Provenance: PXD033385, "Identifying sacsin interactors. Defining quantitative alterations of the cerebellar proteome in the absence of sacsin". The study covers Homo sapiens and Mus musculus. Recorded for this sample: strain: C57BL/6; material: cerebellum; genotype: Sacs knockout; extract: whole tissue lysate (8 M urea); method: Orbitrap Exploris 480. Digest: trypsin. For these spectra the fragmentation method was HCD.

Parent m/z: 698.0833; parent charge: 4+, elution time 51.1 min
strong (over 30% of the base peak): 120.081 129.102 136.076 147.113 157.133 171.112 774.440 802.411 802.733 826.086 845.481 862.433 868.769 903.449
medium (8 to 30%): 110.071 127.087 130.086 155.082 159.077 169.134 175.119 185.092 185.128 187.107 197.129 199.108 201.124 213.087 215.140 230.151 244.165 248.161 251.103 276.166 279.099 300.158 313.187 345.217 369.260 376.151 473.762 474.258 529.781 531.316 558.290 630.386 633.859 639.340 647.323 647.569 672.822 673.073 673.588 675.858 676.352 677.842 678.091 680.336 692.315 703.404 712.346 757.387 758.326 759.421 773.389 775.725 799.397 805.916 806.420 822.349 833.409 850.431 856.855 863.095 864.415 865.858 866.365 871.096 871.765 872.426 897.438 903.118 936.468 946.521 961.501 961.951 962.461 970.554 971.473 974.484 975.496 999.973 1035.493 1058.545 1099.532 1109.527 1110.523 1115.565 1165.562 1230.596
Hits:
- TPTGNVWMTHEEMESLTAATKPETK, probability 99%
Theoretical neutral mass: 2788.3048 Da
From protein: Liprin-alpha-3 (Ppfia3, P60469)
Protein positions: 915-939
Precursor neutral mass: 2788.304 Da
Order not fixed by the main ion series: G4-V6, W7-E12, M13-E14, T20-K21, P22-E23
Marked peaks:
m/z 147.113: y1
m/z 248.161: y2
m/z 474.258: y4
m/z 703.404: y6
m/z 774.440: y7
m/z 845.481: y8
m/z 946.521: y9
m/z 473.762: y9++
m/z 1110.523: y19++
m/z 864.415: y23+++
m/z 672.822: y24++++
m/z 199.108: b2
m/z 300.158: b3
m/z 692.315: b12++
m/z 822.349: b14++
m/z 865.858: b15++
m/z 129.102: y1-H2O
m/z 130.086: y1-NH3
m/z 230.151: y2-H2O
m/z 856.855: b15-H2O++
m/z 171.112: a2
m/z 110.071: Imm-H
m/z 673.073: y24++++ iso1
m/z 866.365: b15++ iso1